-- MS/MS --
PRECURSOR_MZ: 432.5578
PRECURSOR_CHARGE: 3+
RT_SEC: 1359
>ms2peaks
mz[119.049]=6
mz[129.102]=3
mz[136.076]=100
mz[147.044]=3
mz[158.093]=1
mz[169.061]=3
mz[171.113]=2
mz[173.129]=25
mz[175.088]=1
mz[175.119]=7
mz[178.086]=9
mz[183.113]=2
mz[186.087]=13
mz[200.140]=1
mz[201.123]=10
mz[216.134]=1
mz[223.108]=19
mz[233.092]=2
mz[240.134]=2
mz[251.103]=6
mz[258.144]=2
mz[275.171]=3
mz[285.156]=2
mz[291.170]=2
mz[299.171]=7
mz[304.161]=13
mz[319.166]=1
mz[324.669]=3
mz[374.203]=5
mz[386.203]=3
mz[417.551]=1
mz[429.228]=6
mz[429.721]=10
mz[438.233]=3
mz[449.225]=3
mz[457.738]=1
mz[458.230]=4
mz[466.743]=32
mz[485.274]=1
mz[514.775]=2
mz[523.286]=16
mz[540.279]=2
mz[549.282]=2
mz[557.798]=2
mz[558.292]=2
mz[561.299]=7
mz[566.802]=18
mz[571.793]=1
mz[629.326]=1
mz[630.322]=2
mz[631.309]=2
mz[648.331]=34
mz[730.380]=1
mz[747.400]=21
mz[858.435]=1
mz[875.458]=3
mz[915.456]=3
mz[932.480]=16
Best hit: YSLGQVSKEER (99%)
PTMs: none; Chemical formula: C55H90N16O20; Calculated mass: 1294.6517 Da; Share of listed intensity explained: 91%; Bonds covered: 9 of 10; Stretches of unproven order: K8-E9
Matched peaks: [(136.08, "imm. Y"), (648.33, "b6"), (466.74, "y8²⁺"), (173.13, "internal-SL-CO"), (747.40, "y6"), (223.11, "a2"), (566.80, "y10²⁺"), (932.48, "y8"), (523.29, "y9²⁺"), (304.16, "y2"), (186.09, "internal-GQ"), (201.12, "internal-SL"), (429.72, "y7-NH3²⁺"), (175.12, "y1"), (561.30, "y4"), (299.17, "internal-LGQ"), (429.23, "y7-H2O²⁺"), (251.10, "b2"), (374.20, "y6²⁺"), (458.23, "y8-NH3²⁺"), (386.20, "internal-SLGQ"), (438.23, "y7²⁺"), (875.46, "y7"), (915.46, "y8-NH3"), (324.67, "y5²⁺"), (285.16, "internal-GQV"), (631.31, "b6-NH3"), (171.11, "internal-LG"), (183.11, "internal-SL-H2O"), (514.78, "y9-NH3²⁺"), (258.14, "internal-KE"), (240.13, "internal-KE-H2O"), (630.32, "b6-H2O"), (558.29, "y10-NH3²⁺"), (233.09, "b2-H2O"), (557.80, "y10-H2O²⁺"), (216.13, "internal-SK"), (457.74, "y8-H2O²⁺"), (158.09, "y1-NH3"), (730.38, "y6-NH3"), (858.44, "y7-NH3")]

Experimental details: Sample conditions: run type: standard. Spectra were acquired by HCD fragmentation. Origin: chemical peptide synthesis.